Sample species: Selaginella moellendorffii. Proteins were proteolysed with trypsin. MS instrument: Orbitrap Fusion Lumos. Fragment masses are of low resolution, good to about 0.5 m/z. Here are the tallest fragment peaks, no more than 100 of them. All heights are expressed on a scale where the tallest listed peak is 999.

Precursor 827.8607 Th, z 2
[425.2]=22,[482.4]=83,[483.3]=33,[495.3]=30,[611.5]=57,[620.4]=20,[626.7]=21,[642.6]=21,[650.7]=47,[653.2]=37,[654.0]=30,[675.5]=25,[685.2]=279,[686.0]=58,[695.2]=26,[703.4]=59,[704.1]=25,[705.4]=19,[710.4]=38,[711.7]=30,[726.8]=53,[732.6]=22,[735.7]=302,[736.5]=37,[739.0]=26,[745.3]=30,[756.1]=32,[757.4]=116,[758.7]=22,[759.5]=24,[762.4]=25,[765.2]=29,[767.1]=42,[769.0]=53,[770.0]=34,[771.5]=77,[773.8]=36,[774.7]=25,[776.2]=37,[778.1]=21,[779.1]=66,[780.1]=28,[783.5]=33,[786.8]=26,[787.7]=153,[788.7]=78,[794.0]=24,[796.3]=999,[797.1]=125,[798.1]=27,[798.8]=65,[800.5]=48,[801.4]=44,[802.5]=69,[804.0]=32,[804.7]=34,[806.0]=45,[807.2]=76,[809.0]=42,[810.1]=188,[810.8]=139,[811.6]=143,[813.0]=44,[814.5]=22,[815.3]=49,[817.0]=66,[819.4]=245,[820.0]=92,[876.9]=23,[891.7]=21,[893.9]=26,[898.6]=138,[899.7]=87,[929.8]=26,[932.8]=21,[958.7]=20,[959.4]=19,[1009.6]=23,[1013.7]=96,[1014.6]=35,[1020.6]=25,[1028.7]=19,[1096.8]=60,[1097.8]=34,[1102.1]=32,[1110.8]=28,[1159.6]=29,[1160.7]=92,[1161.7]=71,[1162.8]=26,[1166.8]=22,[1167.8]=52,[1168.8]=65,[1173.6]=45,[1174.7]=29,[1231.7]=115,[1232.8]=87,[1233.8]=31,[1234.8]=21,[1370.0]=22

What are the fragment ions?
482.4 = y4 | 611.5 = y5 | 710.4 = y6 | 811.6 = y7 | 898.6 = y8 | 1013.7 = y9 | 1160.7 = y10 | 1231.7 = y11 | 685.2 = y12²⁺ | 735.7 = y13²⁺ | 495.3 = b5 | 642.6 = b6 | 757.4 = b7 | 1173.6 = b11 | 483.3 = y4 iso1 | 899.7 = y8 iso1 | 1014.6 = y9 iso1 | 1161.7 = y10 iso1 | 1174.7 = b11 iso1 | 1232.8 = y11 iso1

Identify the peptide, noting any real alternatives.
NATHAM[Oxidation]DSTVEGSYR (0.99)

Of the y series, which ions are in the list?
y4, y5, y6, y7, y8, y9, y10, y11, y12 and y13.

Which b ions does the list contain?
b5, b6, b7 and b11.

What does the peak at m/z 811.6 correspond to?
Assignment for m/z 811.6: y7, i.e. the last 7 residues (TVEGSYR), charge 1+.